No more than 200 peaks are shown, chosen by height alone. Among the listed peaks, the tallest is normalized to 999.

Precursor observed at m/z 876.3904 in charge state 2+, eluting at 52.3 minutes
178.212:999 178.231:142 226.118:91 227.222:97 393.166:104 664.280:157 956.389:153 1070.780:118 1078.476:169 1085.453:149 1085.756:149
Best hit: [Gln->pyro-Glu]-QLAEK[GG]EYEGSEDTR, probability 0.60
Peak annotations: 664.280 (y6), 956.389 (y8), 1085.453 (y9)

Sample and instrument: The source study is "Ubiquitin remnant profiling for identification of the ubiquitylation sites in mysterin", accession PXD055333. Sample from Homo sapiens. Conditions of this sample: strain: HEK293T; material: cells; genotype: mysterin RING finger and ATPase mutant (H4014N/K2426A/K2775A) overexpression; extract: K-ε-GG ubiquitin remnant peptide enrichment. The peptides result from digestion with trypsin. Spectra were acquired by HCD fragmentation; the instrument was Orbitrap Fusion Lumos.